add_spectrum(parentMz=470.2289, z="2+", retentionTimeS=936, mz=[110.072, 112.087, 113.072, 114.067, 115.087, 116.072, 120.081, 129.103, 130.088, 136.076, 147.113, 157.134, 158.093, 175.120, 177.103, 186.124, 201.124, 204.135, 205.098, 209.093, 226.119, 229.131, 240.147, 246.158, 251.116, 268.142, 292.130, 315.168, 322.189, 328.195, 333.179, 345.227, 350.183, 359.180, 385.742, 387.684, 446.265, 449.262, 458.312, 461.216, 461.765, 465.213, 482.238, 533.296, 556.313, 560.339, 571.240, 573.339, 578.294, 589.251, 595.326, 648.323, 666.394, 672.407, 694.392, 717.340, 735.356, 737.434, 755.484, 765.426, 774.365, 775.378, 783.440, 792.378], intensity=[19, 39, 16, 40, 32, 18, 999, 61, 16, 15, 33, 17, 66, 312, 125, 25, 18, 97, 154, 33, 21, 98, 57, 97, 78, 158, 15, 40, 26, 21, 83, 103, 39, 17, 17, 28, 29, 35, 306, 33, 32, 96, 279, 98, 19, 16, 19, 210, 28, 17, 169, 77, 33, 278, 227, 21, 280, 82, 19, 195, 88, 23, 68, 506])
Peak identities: [(147.113, "y1"), (204.135, "y2"), (333.179, "y3"), (446.265, "y4"), (533.296, "y5"), (648.323, "y6"), (735.356, "y7"), (792.378, "y8"), (205.098, "b2"), (292.130, "b3"), (129.103, "y1-H2O"), (130.088, "y1-NH3"), (186.124, "y2-H2O"), (315.168, "y3-H2O"), (717.340, "y7-H2O"), (359.180, "y7-H2O++"), (774.365, "y8-H2O"), (387.684, "y8-H2O++"), (177.103, "a2"), (201.124, "internal-SL"), (120.081, "imm(F)")]
Putative IDs:
1) FGSDSLEGK [0.99]
Modified residues: none | Formula: C40H62N10O16 | Matched intensity: 44% | Bonds covered: 8 of 8 | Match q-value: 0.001 | Species: Acididesulfobacillus acetoxydans | Termini: one end was not made by the enzyme

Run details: The specimen is from Acididesulfobacillus acetoxydans. The proteins had been digested by trypsin. Precursors were fragmented using HCD; instrument: Orbitrap Exploris 480.